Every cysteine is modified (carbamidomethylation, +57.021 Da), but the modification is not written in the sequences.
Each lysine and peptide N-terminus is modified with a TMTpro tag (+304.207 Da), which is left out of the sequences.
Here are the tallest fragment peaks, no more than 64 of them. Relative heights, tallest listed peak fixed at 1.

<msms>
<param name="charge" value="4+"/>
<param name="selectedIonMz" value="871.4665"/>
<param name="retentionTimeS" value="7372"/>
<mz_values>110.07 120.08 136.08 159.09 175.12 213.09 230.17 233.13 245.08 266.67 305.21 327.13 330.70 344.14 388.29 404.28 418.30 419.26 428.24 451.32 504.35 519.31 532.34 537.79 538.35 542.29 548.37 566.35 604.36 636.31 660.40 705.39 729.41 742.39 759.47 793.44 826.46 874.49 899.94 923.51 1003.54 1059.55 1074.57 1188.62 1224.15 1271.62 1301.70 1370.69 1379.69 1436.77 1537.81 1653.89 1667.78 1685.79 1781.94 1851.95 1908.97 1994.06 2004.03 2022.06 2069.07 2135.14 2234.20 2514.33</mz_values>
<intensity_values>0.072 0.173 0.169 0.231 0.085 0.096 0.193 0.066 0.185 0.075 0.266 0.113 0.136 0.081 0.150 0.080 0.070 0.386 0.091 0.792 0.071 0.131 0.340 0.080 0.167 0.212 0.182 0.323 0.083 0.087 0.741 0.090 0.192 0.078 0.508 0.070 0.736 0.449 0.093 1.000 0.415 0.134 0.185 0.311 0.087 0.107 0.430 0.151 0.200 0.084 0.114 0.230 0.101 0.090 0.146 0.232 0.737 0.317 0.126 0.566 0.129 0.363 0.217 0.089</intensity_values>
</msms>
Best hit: NIQVDEANLLTWQGLIVPDNPPYDK with a sodium ion in place of a proton (+21.982 Da); the site is not settled, good
Protein: Ubiquitin-conjugating enzyme E2 L3 (Ube2l3, P68037)
Protein positions: 24-48
Matched peaks: 923.51 -> y(5), 451.32 -> y(1), 660.40 -> b(3), 826.46 -> y(4), 759.47 -> b(4), 874.49 -> b(5), 1301.70 -> b(9), 1003.54 -> b(6), 419.26 -> b(1), 532.34 -> b(2), 566.35 -> y(2), 1188.62 -> b(8), 305.21 -> tag ion, 159.09 -> W immonium, 1653.89 -> y(12), 729.41 -> y(3), 1074.57 -> b(7), 245.08 -> internal-DE, 136.08 -> Y immonium, 1370.69 -> y(9), 1781.94 -> y(13), 2069.07 -> y(15), 1271.62 -> y(8), 636.31 -> y(8)++, 344.14 -> internal-VDE, 742.39 -> y(10)++, 504.35 -> a(2)

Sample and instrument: Derived from Mus musculus. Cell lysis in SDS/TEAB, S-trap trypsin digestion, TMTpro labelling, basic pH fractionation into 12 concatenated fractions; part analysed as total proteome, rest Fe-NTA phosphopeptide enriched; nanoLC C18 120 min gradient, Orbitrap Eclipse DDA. The sample: material: chondrocytes; extract: total protein (unenriched); fraction: 06. The protein sample was treated with trypsin for digestion.